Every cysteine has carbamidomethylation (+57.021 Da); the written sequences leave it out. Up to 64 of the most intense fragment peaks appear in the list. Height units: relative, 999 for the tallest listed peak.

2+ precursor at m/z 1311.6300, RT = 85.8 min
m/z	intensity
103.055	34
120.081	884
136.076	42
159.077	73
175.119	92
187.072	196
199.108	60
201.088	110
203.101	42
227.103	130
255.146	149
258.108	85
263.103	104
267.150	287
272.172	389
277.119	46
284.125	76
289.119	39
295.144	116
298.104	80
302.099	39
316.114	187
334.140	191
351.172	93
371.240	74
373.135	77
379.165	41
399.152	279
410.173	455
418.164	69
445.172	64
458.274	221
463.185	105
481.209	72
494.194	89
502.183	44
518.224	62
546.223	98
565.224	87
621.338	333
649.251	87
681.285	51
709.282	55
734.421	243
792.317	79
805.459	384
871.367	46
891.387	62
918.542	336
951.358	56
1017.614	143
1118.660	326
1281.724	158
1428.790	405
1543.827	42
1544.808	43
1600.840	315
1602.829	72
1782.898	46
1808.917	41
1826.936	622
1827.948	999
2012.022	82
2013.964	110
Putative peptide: FFDAEGEPEGDFYTVLALYSVPR
Reliability: high
Mods: none
Chemical formula: C123H172N26O38
Precursor error: +4.9 ppm
Intensity explained: 86%
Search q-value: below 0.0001
Measured neutral mass: 2621.245 Da
What each peak is: 120.081 (immonium F); 136.076 (immonium Y); 159.077 (internal-DA-CO); 175.119 (y1); 187.072 (internal-DA); 199.108 (internal-EP-CO); 201.088 (internal-AE); 227.103 (internal-EP); 255.146 (y2-NH3); 258.108 (internal-AEG); 263.103 (internal-FD); 267.150 (a2); 272.172 (y2); 284.125 (internal-GEP); 295.144 (b2); 298.104 (internal-DAE-H2O); 302.099 (internal-EGD); 316.114 (internal-DAE); 334.140 (internal-FDA); 371.240 (y3); 373.135 (internal-DAEG); 399.152 (internal-PEGD); 410.173 (b3); 458.274 (y4); 463.185 (internal-FDAE); 481.209 (b4); 546.223 (internal-PEGDF); 621.338 (y5); 709.282 (internal-PEGDFY); 734.421 (y6); 805.459 (y7); 918.542 (y8); 1017.614 (y9); 1118.660 (y10); 1281.724 (y11); 1428.790 (y12); 1543.827 (y13); 1600.840 (y14); 1808.917 (y16-H2O); 1826.936 (y16); 1827.948 (y16 M+1)

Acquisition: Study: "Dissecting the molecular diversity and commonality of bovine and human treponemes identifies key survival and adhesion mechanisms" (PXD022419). Sample details: material: cell pellet. The protease here was trypsin. Which instrument? Q Exactive.